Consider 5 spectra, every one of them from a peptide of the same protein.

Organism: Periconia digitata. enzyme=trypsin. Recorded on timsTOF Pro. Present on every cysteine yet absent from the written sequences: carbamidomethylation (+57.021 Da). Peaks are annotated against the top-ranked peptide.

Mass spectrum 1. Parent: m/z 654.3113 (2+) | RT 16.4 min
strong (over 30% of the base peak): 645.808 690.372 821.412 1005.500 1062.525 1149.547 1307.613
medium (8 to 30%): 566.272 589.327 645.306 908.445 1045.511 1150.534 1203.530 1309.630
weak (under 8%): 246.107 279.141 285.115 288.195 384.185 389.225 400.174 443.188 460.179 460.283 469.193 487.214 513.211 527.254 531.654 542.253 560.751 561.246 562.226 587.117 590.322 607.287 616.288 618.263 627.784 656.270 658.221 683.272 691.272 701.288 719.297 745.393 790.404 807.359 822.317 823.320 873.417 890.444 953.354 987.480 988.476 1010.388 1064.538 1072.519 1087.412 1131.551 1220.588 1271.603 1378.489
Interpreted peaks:
1005.500: y9
1307.613: parent
1149.547: y11
690.372: y6
1062.525: y10
821.412: y7
645.808: parent-NH3^2
908.445: y8
589.327: y5
645.306: parent-H2O^2
566.272: y11-H2O^2
1220.588: y12
487.214: b6
460.283: y4
890.444: y8-H2O
285.115: b4-H2O
988.476: y9-NH3
1131.551: y11-H2O
987.480: y9-H2O
400.174: b5
469.193: b6-H2O
701.288: b8-H2O
719.297: b8
246.107: b3
First choice: SASGPSMTEATLR
Chance of being right: 0.99
Other candidates: none in contention

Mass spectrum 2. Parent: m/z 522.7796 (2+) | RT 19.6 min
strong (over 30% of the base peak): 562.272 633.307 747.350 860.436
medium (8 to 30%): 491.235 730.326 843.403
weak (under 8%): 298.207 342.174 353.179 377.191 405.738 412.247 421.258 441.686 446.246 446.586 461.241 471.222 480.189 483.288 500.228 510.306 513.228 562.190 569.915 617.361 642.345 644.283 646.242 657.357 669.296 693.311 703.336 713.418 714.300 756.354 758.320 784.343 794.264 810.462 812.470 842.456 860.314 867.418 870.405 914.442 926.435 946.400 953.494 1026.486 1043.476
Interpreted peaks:
747.350: y7
860.436: y8
633.307: y6
562.272: y5
491.235: y4
730.326: y7-NH3
843.403: y8-NH3
377.191: y3
298.207: b3
412.247: b4
483.288: b5
First choice: ALINAANAMR
Chance of being right: 0.99
Other candidates: none in contention

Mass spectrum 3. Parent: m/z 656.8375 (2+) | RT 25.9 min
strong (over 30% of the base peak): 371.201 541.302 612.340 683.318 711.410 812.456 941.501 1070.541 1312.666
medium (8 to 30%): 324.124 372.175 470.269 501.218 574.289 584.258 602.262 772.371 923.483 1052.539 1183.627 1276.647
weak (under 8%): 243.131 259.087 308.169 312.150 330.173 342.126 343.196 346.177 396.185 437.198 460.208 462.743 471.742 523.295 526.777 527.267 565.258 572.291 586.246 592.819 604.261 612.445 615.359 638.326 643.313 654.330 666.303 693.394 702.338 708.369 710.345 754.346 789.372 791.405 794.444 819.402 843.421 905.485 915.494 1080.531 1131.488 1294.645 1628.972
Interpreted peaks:
812.456: y8
1312.666: parent
941.501: y9
612.340: y6
711.410: y7
541.302: y5
683.318: b6-H2O
371.201: y3
1070.541: y10
372.175: b3
584.258: b5-H2O
1183.627: y11
470.269: y4
501.218: b4
772.371: b7
602.262: b5
923.483: y9-H2O
1052.539: y10-H2O
308.169: int(AVH)
527.267: y10-NH3^2
243.131: b2
343.196: int(TVAA)
754.346: b7-H2O
693.394: y7-H2O
462.743: y9-NH3^2
523.295: y5-H2O
794.444: y8-H2O
526.777: y10-H2O^2
First choice: (ac)-SLEETVAAVHSK
Chance of being right: 0.99
Other candidates: none in contention

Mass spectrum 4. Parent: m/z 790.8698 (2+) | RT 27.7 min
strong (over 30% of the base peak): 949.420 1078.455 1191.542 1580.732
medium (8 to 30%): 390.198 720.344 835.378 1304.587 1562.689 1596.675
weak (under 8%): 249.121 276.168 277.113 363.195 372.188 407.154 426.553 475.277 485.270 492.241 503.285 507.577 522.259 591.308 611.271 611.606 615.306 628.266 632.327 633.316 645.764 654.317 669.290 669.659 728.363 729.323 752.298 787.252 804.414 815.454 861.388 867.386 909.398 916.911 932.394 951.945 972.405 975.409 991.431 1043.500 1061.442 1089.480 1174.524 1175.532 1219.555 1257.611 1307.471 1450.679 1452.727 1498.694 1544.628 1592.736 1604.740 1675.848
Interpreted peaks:
1580.732: parent
1191.542: y10
1078.455: y9
949.420: y8
390.198: b3
720.344: y6
835.378: y7
492.241: y4
591.308: y5
277.113: b2
372.188: b3-H2O
363.195: y3
503.285: b4
1061.442: y9-NH3
728.363: b6-H2O
1175.532: y10-NH3 13C
485.270: b4-H2O
1174.524: y10-NH3
632.327: b5
861.388: b7
249.121: a2
276.168: y2
932.394: y8-NH3
First choice: EFIIENDEVESTR
Chance of being right: 0.99
Other candidates: none in contention

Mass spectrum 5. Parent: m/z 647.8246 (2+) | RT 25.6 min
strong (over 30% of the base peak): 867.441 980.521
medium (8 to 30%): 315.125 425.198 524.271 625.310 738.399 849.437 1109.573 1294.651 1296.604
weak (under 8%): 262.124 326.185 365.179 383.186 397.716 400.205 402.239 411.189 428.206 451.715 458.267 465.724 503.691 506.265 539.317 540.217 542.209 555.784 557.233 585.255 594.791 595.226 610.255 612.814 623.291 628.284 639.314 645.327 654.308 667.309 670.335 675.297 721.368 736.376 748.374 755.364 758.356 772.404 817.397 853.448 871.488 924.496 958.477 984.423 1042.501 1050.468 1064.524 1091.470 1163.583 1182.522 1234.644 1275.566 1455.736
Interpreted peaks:
867.441: y7
980.521: y8
738.399: y6
625.310: y5
1109.573: y9
425.198: y3
315.125: b3
849.437: y7-H2O
524.271: y4
639.314: parent-NH3^2
428.206: b4
411.189: b4-NH3
670.335: b6
506.265: y4-H2O
721.368: y6-NH3
540.217: b5-NH3
First choice: ANEIEITVYDK
Chance of being right: 0.99
Other candidates: none in contention

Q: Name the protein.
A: protein kinase C (PDIGIT_LOCUS698, A0A9W4U1V7).

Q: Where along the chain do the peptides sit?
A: SLEETVAAVHSK (2-13), ALINAANAMR (19-28), ANEIEITVYDK (309-319), SASGPSMTEATLR (602-614), EFIIENDEVESTR (879-891).

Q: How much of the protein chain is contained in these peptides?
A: 59 of the 1170 residues, or 5%.